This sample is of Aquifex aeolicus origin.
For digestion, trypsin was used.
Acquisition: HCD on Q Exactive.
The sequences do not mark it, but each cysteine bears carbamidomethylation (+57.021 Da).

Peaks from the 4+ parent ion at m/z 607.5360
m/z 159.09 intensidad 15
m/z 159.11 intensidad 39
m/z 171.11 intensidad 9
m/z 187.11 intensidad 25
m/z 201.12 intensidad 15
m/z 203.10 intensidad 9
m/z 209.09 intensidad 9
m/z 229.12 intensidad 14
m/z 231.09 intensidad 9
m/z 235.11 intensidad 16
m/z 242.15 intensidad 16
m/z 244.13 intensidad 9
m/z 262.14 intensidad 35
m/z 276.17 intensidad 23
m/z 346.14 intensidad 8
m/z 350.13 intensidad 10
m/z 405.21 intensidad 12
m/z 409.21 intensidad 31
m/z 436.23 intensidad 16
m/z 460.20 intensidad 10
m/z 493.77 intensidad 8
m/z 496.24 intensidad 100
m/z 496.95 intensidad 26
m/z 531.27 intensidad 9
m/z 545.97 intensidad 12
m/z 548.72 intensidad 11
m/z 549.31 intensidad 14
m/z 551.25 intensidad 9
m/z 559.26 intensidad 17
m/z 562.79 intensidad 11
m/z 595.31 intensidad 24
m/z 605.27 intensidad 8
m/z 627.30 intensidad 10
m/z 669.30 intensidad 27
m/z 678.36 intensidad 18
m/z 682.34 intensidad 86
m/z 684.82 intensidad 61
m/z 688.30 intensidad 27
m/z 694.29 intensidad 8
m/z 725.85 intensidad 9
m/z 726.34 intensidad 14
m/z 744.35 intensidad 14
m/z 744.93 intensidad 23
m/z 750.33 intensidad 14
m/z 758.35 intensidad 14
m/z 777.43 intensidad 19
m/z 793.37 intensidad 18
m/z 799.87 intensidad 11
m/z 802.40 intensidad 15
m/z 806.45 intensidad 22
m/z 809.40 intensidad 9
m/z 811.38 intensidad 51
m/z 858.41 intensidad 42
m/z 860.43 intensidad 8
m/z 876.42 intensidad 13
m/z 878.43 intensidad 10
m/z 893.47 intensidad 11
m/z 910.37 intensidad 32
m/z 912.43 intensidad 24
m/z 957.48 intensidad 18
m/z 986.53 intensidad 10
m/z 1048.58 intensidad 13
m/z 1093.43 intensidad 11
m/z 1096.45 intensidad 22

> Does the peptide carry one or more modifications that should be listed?
No modification to report.

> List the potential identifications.
FKEETDKFVEDFTESVSFDK (prob. 99%)

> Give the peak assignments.
| m/z | ion |
|---|---|
| 159.11 | internal-SV-CO |
| 187.11 | internal-SV |
| 201.12 | internal-VE-CO |
| 229.12 | internal-VE |
| 235.11 | internal-SF |
| 244.13 | y2-H2O |
| 262.14 | y2 |
| 276.17 | b2 |
| 350.13 | internal-SFD |
| 405.21 | b3 |
| 409.21 | y3 |
| 496.24 | y4 |
| 562.79 | b9(2+) |
| 595.31 | y5 |
| 627.30 | b10(2+) |
| 682.34 | y6 |
| 684.82 | b11(2+) |
| 750.33 | b6 |
| 758.35 | b12(2+) |
| 793.37 | y7-H2O |
| 799.87 | b13-H2O(2+) |
| 811.38 | y7 |
| 860.43 | b7-H2O |
| 878.43 | b7 |
| 912.43 | y8 |

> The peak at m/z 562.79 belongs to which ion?
The peak at m/z 562.79 belongs to b9(2+), i.e. the first 9 residues (FKEETDKFV), charge 2+.